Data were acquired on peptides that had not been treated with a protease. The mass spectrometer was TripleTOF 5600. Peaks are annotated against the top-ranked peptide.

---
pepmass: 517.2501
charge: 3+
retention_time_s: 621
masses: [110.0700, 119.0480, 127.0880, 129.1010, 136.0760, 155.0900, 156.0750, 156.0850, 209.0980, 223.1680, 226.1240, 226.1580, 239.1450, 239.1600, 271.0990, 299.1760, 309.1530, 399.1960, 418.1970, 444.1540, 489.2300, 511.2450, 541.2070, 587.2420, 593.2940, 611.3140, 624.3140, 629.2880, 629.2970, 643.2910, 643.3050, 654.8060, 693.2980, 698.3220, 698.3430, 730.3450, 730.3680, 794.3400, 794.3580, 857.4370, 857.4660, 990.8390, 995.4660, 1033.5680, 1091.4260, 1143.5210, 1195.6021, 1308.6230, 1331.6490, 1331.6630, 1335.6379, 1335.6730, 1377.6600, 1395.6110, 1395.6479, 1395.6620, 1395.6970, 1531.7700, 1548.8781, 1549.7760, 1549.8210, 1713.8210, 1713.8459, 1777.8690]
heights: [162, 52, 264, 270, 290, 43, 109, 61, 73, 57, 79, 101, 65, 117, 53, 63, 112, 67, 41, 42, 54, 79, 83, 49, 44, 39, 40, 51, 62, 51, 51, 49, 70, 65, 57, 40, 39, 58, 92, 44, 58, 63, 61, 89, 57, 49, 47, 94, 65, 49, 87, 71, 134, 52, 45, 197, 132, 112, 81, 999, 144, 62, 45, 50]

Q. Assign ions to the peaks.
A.
  110.07 immonium H
  127.09 a2
  156.08 y1
  271.10 y2
  399.20 y3
  418.20 int. SSDK
  511.25 precursor-H2O(3+)
  611.31 y10(2+)
  629.30 y5-CH4SO
  643.31 b7
  654.81 y11(2+)
  693.30 y5
  698.32 y12(2+)
  730.35 y6-CH4SO
  794.36 y6
  857.44 b9
  1308.62 y11
  1331.65 y12-CH4SO
  1377.66 b13-NH3
  1395.66 y12

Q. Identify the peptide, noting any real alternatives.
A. GPSSDKALTFM[Oxidation]KDH
Assignment confidence: near certain
Close rivals: none

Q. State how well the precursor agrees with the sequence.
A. The m/z calculates to 517.2487, so the error is +2.7 ppm.